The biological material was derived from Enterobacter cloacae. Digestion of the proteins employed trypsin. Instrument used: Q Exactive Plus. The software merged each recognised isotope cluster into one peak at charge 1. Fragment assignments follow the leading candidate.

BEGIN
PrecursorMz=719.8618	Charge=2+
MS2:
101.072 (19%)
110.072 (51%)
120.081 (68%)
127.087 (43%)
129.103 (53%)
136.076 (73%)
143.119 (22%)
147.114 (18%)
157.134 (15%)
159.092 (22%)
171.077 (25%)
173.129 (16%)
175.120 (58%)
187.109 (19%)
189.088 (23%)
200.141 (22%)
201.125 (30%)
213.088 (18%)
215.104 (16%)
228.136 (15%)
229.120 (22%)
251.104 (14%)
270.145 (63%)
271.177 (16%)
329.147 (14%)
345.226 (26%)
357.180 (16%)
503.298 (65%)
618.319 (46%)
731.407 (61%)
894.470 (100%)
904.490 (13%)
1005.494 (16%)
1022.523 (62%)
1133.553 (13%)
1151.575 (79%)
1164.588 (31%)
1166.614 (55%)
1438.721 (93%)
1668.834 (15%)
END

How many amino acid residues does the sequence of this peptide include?
It has 12 residues.

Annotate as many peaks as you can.
175.120	y1 +R
503.298	y4 +TLN
618.319	y5 +D
731.407	y6 +L
894.470	y7 +Y
1022.523	y8 +Q
1151.575	y9 +E
189.088	b2 +ST
1005.494	y8-NH3
171.077	b2-H2O
270.145	b3-H2O
1438.721	p
173.129	internal TV-CO
200.141	internal LN-CO
201.125	internal TV
228.136	internal LN
229.120	internal VE
357.180	internal VEQ
101.072	immonium Q
136.076	immonium Y

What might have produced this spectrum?
STVEQYLDTLNR
How sure: 99%

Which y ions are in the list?
y1, y4, y5, y6, y7, y8 and y9.

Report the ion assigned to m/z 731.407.
The m/z 731.407 peak is y6, meaning the last 6 residues (LDTLNR), charge 1+.

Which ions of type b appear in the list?
b2.

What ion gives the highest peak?
The ion y7 gives the peak at m/z 894.470; it corresponds to the last 7 residues (YLDTLNR), charge 1+.